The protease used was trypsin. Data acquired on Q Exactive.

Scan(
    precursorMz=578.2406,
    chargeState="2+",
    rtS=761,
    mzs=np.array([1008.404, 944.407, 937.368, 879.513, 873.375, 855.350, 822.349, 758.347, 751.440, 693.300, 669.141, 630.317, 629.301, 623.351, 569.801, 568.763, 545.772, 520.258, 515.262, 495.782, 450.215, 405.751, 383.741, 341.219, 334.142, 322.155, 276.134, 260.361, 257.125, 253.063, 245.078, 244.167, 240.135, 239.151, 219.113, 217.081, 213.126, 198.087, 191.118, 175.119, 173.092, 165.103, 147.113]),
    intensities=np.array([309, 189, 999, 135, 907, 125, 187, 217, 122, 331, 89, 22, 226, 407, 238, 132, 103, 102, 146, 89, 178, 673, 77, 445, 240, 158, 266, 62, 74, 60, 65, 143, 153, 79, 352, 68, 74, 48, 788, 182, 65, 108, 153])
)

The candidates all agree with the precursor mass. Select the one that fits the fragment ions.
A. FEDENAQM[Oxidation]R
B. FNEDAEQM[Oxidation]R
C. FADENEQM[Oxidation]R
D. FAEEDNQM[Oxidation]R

Answer: C

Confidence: firm, 99%
Peaks accounted for: 175.119 y(1), 322.155 y(2), 450.215 y(3), 693.300 y(5), 822.349 y(6), 937.368 y(7), 1008.404 y(8), 219.113 b(2), 334.142 b(3), 515.262 y(4)-CH4SO, 629.301 y(5)-CH4SO, 758.347 y(6)-CH4SO, 873.375 y(7)-CH4SO, 944.407 y(8)-CH4SO, 191.118 a(2)